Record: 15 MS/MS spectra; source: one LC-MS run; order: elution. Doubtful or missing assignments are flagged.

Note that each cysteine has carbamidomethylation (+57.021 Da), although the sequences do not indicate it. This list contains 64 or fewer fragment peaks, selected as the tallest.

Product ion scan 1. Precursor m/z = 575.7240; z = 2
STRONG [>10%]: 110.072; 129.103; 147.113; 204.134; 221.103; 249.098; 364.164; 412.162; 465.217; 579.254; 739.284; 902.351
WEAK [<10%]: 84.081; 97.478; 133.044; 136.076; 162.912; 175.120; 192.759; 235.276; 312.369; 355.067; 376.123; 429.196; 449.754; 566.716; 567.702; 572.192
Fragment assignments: y1 +K at 147.113; y2 +G at 204.134; y3 +C at 364.164; y4 +T at 465.217; y5 +N at 579.254; y6 +C at 739.284; y7 +Y at 902.351; b2 +(-17.03)-QH at 249.098; b3 +Y at 412.162; b4 +C at 572.192; y1-H2O at 129.103; a2 at 221.103; precursor-H2O^2 at 566.716; Imm-K-NH3 at 84.081; Imm-H at 110.072; Imm-C(cam) at 133.044; Imm-Y at 136.076
Sequence: (-17.03)-QHYCNTCGK [confident, 99%]
Calculated monoisotopic mass: 1149.4332 Da
Explained intensity: 90%
Backbone bonds with an ion: 7 of 8
Taxon: Homo sapiens
Residues whose order the peaks leave open: Q1-H2

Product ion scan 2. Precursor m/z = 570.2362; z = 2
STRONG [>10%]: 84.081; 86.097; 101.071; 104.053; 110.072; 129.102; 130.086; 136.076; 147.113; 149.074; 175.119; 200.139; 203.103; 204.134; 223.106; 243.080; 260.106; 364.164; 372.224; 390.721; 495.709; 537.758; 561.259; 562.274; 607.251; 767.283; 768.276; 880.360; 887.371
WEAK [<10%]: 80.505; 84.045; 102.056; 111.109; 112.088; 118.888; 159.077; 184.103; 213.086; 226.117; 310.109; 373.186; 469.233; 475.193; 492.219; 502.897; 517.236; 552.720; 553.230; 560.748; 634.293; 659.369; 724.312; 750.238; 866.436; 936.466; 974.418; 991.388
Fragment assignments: y1 +K at 147.113; y2 +G at 204.134; y3 +C at 364.164; y4 +Q at 492.219; y5 +D at 607.251; y6 +C at 767.283; y7 +I at 880.360; b2 +MQ at 260.106; b3 +I at 373.186; y1-H2O at 129.102; y1-NH3 at 130.086; y4-NH3 at 475.193; y8-NH3 at 991.388; y8-H2O^2 at 495.709; b2-NH3 at 243.080; Imm-Q-NH3 at 84.045; Imm-K-NH3 at 84.081; Imm-L/I at 86.097; Imm-Q at 101.071; Imm-M at 104.053
Sequence: MQICDQCGK [confident, 99%]
Calculated monoisotopic mass: 1138.4569 Da
Explained intensity: 58%
Backbone bonds with an ion: 7 of 8
Taxon: Homo sapiens
Residues whose order the peaks leave open: M1-Q2

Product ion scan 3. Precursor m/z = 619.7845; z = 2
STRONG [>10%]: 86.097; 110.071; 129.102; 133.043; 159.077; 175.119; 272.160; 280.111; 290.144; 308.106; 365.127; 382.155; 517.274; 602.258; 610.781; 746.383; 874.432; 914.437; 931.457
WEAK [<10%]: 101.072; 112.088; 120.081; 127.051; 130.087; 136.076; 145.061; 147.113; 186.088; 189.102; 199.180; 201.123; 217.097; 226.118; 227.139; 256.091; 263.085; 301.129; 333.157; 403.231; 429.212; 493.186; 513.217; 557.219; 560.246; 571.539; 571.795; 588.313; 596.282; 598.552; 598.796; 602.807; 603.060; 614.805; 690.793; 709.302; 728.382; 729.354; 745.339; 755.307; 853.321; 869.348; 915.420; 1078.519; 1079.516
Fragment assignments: y1 +R at 175.119; y2 +D at 290.144; y3 +L at 403.231; y4 +N at 517.274; y6 +QT at 746.383; y7 +Q at 874.432; y8 +G at 931.457; y9 +F at 1078.519; b2 +CF at 308.106; b3 +G at 365.127; b4 +Q at 493.186; y6-H2O at 728.382; y6-NH3 at 729.354; y7-NH3^2 at 429.212; y8-NH3 at 914.437; a1 at 133.043; a2 at 280.111; precursor-H2O^2 at 610.781; int GQ at 186.088; int FGQ at 333.157; Imm-L/I at 86.097; Imm-Q at 101.072; Imm-R-NH3 at 112.088; Imm-F at 120.081; y9 iso1 at 1079.516
Sequence: CFGQQTNLDR [confident, 99%]
Calculated monoisotopic mass: 1237.5510 Da
Explained intensity: 66%
Backbone bonds with an ion: 8 of 9
Residues whose order the peaks leave open: Q5-T6

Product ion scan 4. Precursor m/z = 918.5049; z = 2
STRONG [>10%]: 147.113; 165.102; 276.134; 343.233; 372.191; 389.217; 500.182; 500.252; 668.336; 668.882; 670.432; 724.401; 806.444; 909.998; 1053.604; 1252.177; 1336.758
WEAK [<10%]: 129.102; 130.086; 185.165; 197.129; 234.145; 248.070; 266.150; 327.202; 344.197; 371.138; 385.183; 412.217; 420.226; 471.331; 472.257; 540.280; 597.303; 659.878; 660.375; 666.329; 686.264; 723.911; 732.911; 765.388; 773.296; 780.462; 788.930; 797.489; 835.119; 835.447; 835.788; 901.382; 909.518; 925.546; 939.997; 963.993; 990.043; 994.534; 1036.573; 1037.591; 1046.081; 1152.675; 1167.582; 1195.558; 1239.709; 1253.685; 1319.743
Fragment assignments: y1 +K at 147.113; y3 +PV at 343.233; y4 +K at 471.331; y7 +QPT at 797.489; y8 +Q at 925.546; y9 +Q at 1053.604; y10 +V at 1152.675; y11 +S at 1239.709; y12 +P at 1336.758; y12^2 at 668.882; y13^2 +Q at 732.911; y14^2 +F at 806.444; b3 +(-17.03)-QIF at 372.191; b4 +Q at 500.252; b5 +P at 597.303; b10 at 1167.582; y1-H2O at 129.102; y1-NH3 at 130.086; y7-NH3 at 780.462; y9-NH3 at 1036.573; y12-NH3 at 1319.743; y12-H2O^2 at 659.878; y12-NH3^2 at 660.375; y13-H2O^2 at 723.911; y13-NH3^2 at 724.401; b6-H2O at 666.329; b7-H2O at 765.388; a2 at 197.129; a3 at 344.197; a4 at 472.257; precursor-NH3^2 at 909.998; int FQ at 276.134; int PTK at 327.202; int QQQ at 385.183; int IFQ at 389.217; int QPSV at 412.217; int PSVQQ at 540.280; int PSVQQQ at 668.336
Sequence: (-17.03)-QIFQPSVQQQPTKPVK [confident, 99%]
Calculated monoisotopic mass: 1834.9941 Da
Explained intensity: 80%
Backbone bonds with an ion: 12 of 15
Taxon: Homo sapiens
Residues whose order the peaks leave open: Q1-I2, P11-T12, P14-V15

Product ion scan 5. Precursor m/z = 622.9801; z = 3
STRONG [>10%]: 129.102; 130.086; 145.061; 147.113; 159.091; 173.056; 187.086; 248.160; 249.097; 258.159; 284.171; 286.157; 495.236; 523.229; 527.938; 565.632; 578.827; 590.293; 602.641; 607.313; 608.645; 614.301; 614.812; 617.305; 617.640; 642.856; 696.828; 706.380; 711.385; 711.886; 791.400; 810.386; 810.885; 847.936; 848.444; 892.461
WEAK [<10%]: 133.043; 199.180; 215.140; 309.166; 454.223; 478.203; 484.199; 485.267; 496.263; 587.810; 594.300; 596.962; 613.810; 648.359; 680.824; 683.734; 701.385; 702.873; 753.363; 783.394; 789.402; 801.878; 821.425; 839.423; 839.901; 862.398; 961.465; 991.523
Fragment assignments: y1 +K at 147.113; y2 +T at 248.160; y6 at 701.385; y9^2 +WLR at 578.827; y10^2 +Q at 642.856; y11^2 +H at 711.385; y12^2 +C at 791.400; y12^3 at 527.938; y13^2 +L at 847.936; y13^3 at 565.632; b1 +(+43.01)-E at 173.056; b10^2 at 696.828; b11^2 +I at 753.363; b12^2 +N at 810.386; y1-H2O at 129.102; y1-NH3 at 130.086; y11-NH3^2 at 702.873; y13-NH3^2 at 839.423; b12-NH3^2 at 801.878; a1 at 145.061; precursor-NH3^3 at 617.305; Imm-C(cam) at 133.043; Imm-W at 159.091; precursor-NH3^3 iso1 at 617.640; y11^2 iso1 at 711.886; b12^2 iso1 at 810.885; y13^2 iso1 at 848.444
Sequence: (+43.01)-ELCHQWLRPEINTK [confident, 99%]
Calculated monoisotopic mass: 1865.9207 Da
Explained intensity: 51%
Backbone bonds with an ion: 10 of 13
Taxon: Homo sapiens
Residues whose order the peaks leave open: W6-R8, P9-E10

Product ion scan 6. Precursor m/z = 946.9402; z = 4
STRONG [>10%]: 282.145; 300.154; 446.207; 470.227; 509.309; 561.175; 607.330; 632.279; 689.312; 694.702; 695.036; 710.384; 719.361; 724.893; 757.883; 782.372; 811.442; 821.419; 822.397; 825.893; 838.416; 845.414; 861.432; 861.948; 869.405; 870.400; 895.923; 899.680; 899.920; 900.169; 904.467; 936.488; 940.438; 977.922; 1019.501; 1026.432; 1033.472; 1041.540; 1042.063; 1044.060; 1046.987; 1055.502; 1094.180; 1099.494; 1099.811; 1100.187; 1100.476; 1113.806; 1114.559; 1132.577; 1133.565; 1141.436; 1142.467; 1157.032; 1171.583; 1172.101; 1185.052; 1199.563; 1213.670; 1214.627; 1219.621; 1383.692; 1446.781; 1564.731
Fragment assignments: y5 at 632.279; y8 +CPH at 1026.432; y9 +D at 1141.436; y13^2 at 782.372; y14^2 +S at 825.893; y15^2 +S at 869.405; y17^2 +GC at 977.922; y19^2 +DQ at 1099.494; b5-H2O at 470.227
Sequence: STPTTPQGKPETTFLDQGCSSPVLIDCPHPNCNK isolated at M+1 [tentative, 55%]; else other [tentative, 45%]

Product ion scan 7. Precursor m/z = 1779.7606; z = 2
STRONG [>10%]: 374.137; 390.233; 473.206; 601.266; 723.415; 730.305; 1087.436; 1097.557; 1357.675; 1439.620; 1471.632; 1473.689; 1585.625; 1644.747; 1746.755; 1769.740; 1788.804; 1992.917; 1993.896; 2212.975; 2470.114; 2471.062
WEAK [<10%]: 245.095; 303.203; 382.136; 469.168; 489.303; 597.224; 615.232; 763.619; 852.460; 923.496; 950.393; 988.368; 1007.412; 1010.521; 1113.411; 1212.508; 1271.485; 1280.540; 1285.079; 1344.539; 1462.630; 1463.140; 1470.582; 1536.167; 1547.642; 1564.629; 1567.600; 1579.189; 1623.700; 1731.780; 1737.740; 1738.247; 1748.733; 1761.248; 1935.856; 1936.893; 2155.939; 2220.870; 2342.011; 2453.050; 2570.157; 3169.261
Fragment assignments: y3 +GVK at 303.203; y4 +S at 390.233; y5 +V at 489.303; y7 +PH at 723.415; y8 +E at 852.460; y9 +A at 923.496; y10 +S at 1010.521; y11 +S at 1097.557; y13 +PY at 1357.675; y16 +GDD at 1644.747; y17 +S at 1731.780; y18 +G at 1788.804; y19 +F at 1935.856; y21 +YG at 2155.939; y22 +G at 2212.975; y23 +E at 2342.011; y25^2 +VQ at 1285.079; b8 at 730.305; b31 at 3169.261; y24-NH3 at 2453.050; b7-H2O at 615.232
Sequence: Q(+0.98)GSGSSQPMEVQEGYGFGSGDDPYSSAEPHVSGVK [tentative, 40%]; else QGSGSSQPMEVQEGYGFGSGDDPYSSAEPHVSGVK isolated at M+1 [tentative, 40%]; else QGSGSSQ(+0.98)PMEVQEGYGFGSGDDPYSSAEPHVSGVK [doubtful, 15%]; else QGSGSSQPMEVQ(+0.98)EGYGFGSGDDPYSSAEPHVSGVK [doubtful, 5%]
Taxon: Homo sapiens

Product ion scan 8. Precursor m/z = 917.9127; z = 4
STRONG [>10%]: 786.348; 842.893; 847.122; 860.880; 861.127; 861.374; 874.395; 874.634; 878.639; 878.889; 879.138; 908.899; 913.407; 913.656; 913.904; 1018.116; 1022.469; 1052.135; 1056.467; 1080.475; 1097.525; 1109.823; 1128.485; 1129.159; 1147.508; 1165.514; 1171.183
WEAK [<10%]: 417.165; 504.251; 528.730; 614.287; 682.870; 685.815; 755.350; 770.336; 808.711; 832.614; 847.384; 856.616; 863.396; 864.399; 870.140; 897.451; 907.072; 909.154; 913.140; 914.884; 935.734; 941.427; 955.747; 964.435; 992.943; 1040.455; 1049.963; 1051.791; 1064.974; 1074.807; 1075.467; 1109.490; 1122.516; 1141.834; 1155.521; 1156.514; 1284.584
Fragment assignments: y5 at 504.251; y7 +NH at 755.350; y8 +W at 941.427; y9 +D at 1056.467; y9^2 at 528.730; y10 +V at 1155.521; y13^2 +SGA at 685.815; y15^2 +SN at 786.348; y16^2 +L at 842.893; y18^2 +GW at 964.435; y19^2 +G at 992.943; y21^2 +SG at 1064.974; y23^2 +SN at 1165.514; y27^3 at 955.747; y30^3 +STW at 1080.475; y31^3 +S at 1109.490; y32^3 +G at 1128.485; y33^3 +G at 1147.508; y33^4 at 860.880; y34^3 +A at 1171.183; y34^4 at 878.639; b15^2 at 770.336; y23-H2O^2 at 1156.514; b21-NH3^2 at 1040.455; precursor-H2O^4 at 913.140; precursor-NH3^4 at 913.407; y33^4 iso1 at 861.127; y33^4 iso2 at 861.374; y34^4 iso1 at 878.889; y34^4 iso2 at 879.138; precursor-NH3^4 iso1 at 913.656; precursor-NH3^4 iso2 at 913.904; y31^3 iso1 at 1109.823
Sequence: GVAGGSSTWFHNHSNSGGGWLSNSGAVDWNHNGTGR isolated at M+1 [fairly confident, 90%]
Calculated monoisotopic mass: 3666.6122 Da
Explained intensity: 71%
Backbone bonds with an ion: 18 of 35
Taxon: Homo sapiens
Residues whose order the peaks leave open: G1-V2, S7-W9, F10-H13, S14-N15, S16-G17, G19-W20, S22-N23, S24-A26, N30-H31, N32-R36

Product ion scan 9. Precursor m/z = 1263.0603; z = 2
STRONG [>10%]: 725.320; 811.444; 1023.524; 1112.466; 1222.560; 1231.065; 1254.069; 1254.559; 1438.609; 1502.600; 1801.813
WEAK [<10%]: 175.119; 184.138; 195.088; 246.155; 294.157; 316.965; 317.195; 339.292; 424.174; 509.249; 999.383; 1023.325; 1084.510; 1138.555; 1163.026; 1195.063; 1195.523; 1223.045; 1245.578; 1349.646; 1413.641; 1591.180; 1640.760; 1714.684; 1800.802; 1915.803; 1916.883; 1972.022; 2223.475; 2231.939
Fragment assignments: y1 +R at 175.119; y2 +A at 246.155; y3 +A at 317.195; y7 at 811.444; y9 +PD at 1023.524; y10 +D at 1138.555; y12 +M(+15.99)Q at 1413.641; y14 +NI at 1640.760; y15 +C at 1800.802; y16 +D at 1915.803; y19 +SQT at 2231.939; b2 +HG at 195.088; b3 +V at 294.157; b5 +SQ at 509.249; b7 +TD at 725.320; b9 +CN at 999.383; b10 +I at 1112.466; b13 +M(+15.99)QD at 1502.600; b15 +PD at 1714.684; y12-CH4SO at 1349.646; b13-CH4SO at 1438.609; precursor-CH4SO^2 at 1231.065; precursor-H2O^2 at 1254.069; precursor-NH3^2 at 1254.559
Sequence: HGVSQTDCNIM(+15.99)QDPDFSFLAAR [confident, 99%]
Calculated monoisotopic mass: 2524.1111 Da
Explained intensity: 84%
Backbone bonds with an ion: 14 of 21
Taxon: Homo sapiens
Residues whose order the peaks leave open: H1-G2, S4-Q5, M11-Q12, P14-D15, F16-L19

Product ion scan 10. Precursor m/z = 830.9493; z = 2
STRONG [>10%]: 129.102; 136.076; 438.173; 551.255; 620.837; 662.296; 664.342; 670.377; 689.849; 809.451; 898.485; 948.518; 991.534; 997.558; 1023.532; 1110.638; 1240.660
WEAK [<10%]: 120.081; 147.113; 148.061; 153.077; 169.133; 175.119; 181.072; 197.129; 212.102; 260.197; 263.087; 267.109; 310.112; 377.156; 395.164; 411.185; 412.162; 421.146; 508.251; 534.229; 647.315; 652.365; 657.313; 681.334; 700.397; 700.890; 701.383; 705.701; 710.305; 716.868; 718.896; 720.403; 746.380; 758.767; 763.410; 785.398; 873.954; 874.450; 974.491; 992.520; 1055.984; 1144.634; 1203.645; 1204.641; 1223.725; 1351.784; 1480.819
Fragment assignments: y1 +K at 147.113; y2 +L at 260.197; y6 at 670.377; y7 +D at 785.398; y8 +L at 898.485; y9 +V at 997.558; y10 +L at 1110.638; y11 +I at 1223.725; y12 +Q at 1351.784; y13 +E at 1480.819; b1 +(+43.01)-H at 181.072; b2 +E at 310.112; b3 +Q at 438.173; b4 +I at 551.255; b5 +L at 664.342; b6 +V at 763.410; y1-H2O at 129.102; y6-H2O at 652.365; b3-NH3 at 421.146; b4-NH3 at 534.229; b5-NH3 at 647.315; b6-NH3 at 746.380; b8-NH3 at 974.491; a1 at 153.077; int DPPT at 411.185
Sequence: (+43.01)-HEQILVLDPPTDLK [confident, 99%]
Calculated monoisotopic mass: 1659.8832 Da
Explained intensity: 50%
Backbone bonds with an ion: 10 of 13
Taxon: Homo sapiens
Residues whose order the peaks leave open: P9-D12

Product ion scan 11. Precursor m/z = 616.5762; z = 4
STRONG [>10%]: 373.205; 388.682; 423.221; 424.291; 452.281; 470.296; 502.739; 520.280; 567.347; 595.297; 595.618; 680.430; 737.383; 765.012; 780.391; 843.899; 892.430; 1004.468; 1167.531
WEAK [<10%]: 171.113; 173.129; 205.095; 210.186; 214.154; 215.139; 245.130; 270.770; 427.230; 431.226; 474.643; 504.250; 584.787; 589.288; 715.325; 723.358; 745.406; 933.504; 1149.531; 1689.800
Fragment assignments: y3 +FEK at 423.221; y4 +P at 520.280; y6 +YP at 780.391; y14^2 at 843.899; y15^2 +P at 892.430; y15^3 at 595.297; b4 at 470.296; b5 +P at 567.347; b6 +L at 680.430; b4-H2O at 452.281; int PF at 245.130
Sequence: KIIDPLPPIDHSEIDYPPFEK [fairly confident, 90%]
Calculated monoisotopic mass: 2462.2733 Da
Explained intensity: 54%
Backbone bonds with an ion: 7 of 20
Taxon: Homo sapiens
Residues whose order the peaks leave open: K1-D4, P8-D15, Y16-P17, F19-K21

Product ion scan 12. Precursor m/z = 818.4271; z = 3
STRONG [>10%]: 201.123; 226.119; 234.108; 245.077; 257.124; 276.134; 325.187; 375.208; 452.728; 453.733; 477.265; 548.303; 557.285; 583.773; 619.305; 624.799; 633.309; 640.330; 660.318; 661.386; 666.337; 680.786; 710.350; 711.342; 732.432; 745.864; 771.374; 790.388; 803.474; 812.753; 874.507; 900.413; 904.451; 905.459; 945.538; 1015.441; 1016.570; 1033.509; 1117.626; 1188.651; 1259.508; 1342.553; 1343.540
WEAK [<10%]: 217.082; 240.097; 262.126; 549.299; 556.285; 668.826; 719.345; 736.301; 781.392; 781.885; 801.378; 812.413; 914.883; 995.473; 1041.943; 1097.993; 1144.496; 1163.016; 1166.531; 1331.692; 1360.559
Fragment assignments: y5 at 477.265; y6 +A at 548.303; y7 +L at 661.386; y8 +A at 732.432; y9 +A at 803.474; y10 +A at 874.507; y11 +A at 945.538; y12 +A at 1016.570; y13 +T at 1117.626; y14 +A at 1188.651; b8 at 995.473; b10 +GN at 1166.531; b10^2 at 583.773; b11^2 +V at 633.309; b12^2 +A at 668.826; b13^2 +T at 719.345; b15^2 +AA at 790.388; b11-NH3^2 at 624.799; b12-NH3^2 at 660.318; b13-H2O^2 at 710.350; b14-H2O^2 at 745.864; b15-H2O^2 at 781.392; b15-NH3^2 at 781.885; precursor-H2O^3 at 812.413; precursor-NH3^3 at 812.753; int IS at 201.123; int SE at 217.082
Sequence: (+43.01)-KVEHEISEGNVATAAAAALASAATK [confident, 99%]
Calculated monoisotopic mass: 2452.2558 Da
Explained intensity: 48%
Backbone bonds with an ion: 12 of 24
Taxon: Homo sapiens
Residues whose order the peaks leave open: K1-E8, G9-N10, S21-K25

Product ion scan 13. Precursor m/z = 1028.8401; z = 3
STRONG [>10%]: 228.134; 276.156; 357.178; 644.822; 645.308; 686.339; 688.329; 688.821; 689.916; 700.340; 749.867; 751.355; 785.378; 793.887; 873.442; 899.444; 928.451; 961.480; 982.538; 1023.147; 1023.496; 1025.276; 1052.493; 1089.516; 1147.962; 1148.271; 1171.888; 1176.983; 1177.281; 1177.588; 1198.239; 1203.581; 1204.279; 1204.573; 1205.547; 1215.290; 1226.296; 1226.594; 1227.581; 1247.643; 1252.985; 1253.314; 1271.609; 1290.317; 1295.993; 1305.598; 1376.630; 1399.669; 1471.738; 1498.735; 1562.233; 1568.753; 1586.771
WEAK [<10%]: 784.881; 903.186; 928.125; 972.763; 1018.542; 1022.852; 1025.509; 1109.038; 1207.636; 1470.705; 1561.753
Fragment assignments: y2 +EK at 276.156; y5 +PWE at 688.329; y7 +GK at 873.442; y9 +SE at 1089.516; y11 +TD at 1305.598; y12 +A at 1376.630; y12^2 at 688.821; y14 +PI at 1586.771; y14^2 at 793.887; y21^2 at 1226.594; b9 at 982.538; b11 +CE at 1271.609; b12 +Q at 1399.669; b12^2 at 700.340; b13 +V at 1498.735; b13^2 at 749.867; y14-H2O at 1568.753; y14-H2O^2 at 784.881; y14-NH3^2 at 785.378; int EQV at 357.178
Sequence: FGVSELVHLCEQVPIATDSEGKPWEEK [fairly confident, 90%]
Calculated monoisotopic mass: 3083.4910 Da
Explained intensity: 40%
Backbone bonds with an ion: 11 of 26
Taxon: Homo sapiens
Residues whose order the peaks leave open: F1-L6, V7-L9, C10-E11, P14-I15, T17-D18, S19-E20, G21-K22, P23-E25, E26-K27

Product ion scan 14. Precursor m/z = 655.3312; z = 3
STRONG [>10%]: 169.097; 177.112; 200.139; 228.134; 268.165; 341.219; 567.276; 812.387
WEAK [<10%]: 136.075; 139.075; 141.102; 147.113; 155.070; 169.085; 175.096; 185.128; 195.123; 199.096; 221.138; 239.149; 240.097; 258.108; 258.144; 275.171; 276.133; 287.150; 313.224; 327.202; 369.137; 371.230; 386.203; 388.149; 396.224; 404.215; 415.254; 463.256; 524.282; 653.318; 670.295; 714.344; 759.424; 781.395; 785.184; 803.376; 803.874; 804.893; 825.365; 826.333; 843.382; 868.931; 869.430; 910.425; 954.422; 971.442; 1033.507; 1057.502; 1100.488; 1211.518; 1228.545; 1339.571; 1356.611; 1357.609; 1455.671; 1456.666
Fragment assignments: y1 +K at 147.113; y2 +Q at 275.171; y3 +E at 404.215; y4 +Y at 567.276; y5 +F at 714.344; y6 +E at 843.382; y7 +Q at 971.442; y8 +E at 1100.488; y9 +Q at 1228.545; y10 +Q at 1356.611; y11 +V at 1455.671; y13^2 +PA at 812.387; y14^2 +L at 868.931; b2 +(+43.01)-AL at 228.134; b3 +L at 341.219; y2-NH3 at 258.144; y3-H2O at 386.203; y7-NH3 at 954.422; y9-NH3 at 1211.518; y10-NH3 at 1339.571; y10-NH3^2 at 670.295; y13-H2O^2 at 803.376; y13-NH3^2 at 803.874; a2 at 200.139; a3 at 313.224; int PA-CO at 141.102; int PA at 169.097; int QE-H2O at 240.097; int QE at 258.108; int PAV at 268.165; int PAVQ at 396.224; int PAVQQ at 524.282; Imm-Y at 136.075; y14^2 iso1 at 869.430; y10 iso1 at 1357.609; y11 iso1 at 1456.666
Sequence: (+43.01)-ALLPAVQQEQEFYEQK [confident, 99%]
Calculated monoisotopic mass: 1962.9687 Da
Explained intensity: 81%
Backbone bonds with an ion: 13 of 15
Taxon: Homo sapiens
Residues whose order the peaks leave open: A1-L2, P4-A5

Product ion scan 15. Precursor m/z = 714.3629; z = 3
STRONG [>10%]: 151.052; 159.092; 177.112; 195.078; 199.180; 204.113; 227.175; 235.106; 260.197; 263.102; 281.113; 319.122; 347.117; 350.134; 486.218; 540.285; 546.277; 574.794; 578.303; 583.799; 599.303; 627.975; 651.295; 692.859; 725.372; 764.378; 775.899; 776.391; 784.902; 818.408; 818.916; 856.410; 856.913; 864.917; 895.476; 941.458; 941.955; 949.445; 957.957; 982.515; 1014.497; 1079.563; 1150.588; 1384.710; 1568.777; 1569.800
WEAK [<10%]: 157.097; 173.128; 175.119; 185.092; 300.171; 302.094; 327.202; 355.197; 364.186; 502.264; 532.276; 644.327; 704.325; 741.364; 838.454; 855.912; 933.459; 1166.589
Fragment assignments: y2 +LK at 260.197; y9 at 1079.563; y9^2 at 540.285; y10 +A at 1150.588; y11^2 +H at 644.327; y12 +P at 1384.710; y12^2 at 692.859; y14^2 +PS at 784.902; y15^2 +C at 864.917; y16^2 +W at 957.957; y17^2 +L at 1014.497; b2 +IL at 227.175; y14-H2O^2 at 775.899; y14-NH3^2 at 776.391; y15-H2O^2 at 855.912; y15-NH3^2 at 856.410; y16-NH3^2 at 949.445; a2 at 199.180; int PS-CO at 157.097; int PS at 185.092; int LW at 300.171; int WC-CO at 319.122; int WC at 347.117; Imm-W at 159.092; y15-NH3^2 iso1 at 856.913
Sequence: ILWCPSPHATAELFEELK [confident, 99%]
Calculated monoisotopic mass: 2140.0663 Da
Explained intensity: 59%
Backbone bonds with an ion: 9 of 17
Taxon: Homo sapiens
Residues whose order the peaks leave open: P5-S6, T10-E16, L17-K18

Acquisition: The sample comes from Homo sapiens. Sample details: strain: U2OS; treatment: hydroxyurea; time: 2 h; extract: His10-SUMO-2 conjugate purification (denaturing). Peptides were generated by digestion with trypsin. Peptide fragmentation: HCD.